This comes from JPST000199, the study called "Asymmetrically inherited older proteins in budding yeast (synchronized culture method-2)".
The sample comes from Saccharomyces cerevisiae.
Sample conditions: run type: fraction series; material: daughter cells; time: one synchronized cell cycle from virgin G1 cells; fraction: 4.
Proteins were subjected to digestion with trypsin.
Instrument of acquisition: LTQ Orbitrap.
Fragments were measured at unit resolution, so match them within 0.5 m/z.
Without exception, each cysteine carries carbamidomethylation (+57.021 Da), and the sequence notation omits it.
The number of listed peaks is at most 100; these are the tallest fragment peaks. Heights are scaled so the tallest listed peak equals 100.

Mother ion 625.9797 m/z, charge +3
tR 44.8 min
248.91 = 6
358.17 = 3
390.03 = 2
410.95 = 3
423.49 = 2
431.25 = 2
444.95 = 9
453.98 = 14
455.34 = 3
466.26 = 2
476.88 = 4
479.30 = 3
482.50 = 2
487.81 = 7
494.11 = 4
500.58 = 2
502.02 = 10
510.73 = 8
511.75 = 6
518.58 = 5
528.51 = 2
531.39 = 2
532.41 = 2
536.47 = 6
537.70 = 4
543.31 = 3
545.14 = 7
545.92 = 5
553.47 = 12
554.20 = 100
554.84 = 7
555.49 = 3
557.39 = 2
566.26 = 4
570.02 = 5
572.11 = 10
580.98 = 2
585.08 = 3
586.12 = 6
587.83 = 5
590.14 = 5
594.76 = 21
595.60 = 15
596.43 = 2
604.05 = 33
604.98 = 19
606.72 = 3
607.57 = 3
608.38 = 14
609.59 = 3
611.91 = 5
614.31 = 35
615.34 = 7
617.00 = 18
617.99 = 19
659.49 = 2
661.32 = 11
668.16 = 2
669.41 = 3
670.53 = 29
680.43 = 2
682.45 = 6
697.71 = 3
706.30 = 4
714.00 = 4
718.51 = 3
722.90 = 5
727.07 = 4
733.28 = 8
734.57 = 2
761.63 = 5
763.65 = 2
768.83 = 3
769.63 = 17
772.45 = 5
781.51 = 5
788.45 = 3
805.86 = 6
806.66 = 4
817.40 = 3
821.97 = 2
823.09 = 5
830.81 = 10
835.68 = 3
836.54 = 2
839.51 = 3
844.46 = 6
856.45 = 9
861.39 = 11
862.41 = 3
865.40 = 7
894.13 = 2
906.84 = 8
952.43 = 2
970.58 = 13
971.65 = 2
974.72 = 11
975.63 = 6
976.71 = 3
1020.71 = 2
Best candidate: TPHEIQEANSVDMSALK[+6.0201]
Assignment confidence: very high
Other contenders: n/a
Modifications: a heavy SILAC label on K17
Formula: C72[13C]6H128N22O29S
Monoisotopic mass: 1874.9140 Da
Cleavages seen: 6 of 16
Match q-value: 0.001
From protein: Cytochrome b-c1 complex subunit Rieske, mitochondrial (RIP1, P08067)
Protein positions: 122-138
Measured neutral mass: 1874.917 Da
Stretches of unproven order: T1-E7, M13-K17
Peak assignments: 554.20 [b10(2+) or y15-H2O(3+)], 604.05 [b11(2+)], 670.53 [y6], 769.63 [y7], 453.98 [b8(2+)], 970.58 [y9], 661.32 [b12(2+)], 502.02 [b9-H2O(2+)], 444.95 [b8-H2O(2+)], 856.45 [y8], 510.73 [b9(2+)], 835.68 [b7], 555.49 [y5], 1020.71 [b9], 971.65 [y9+i]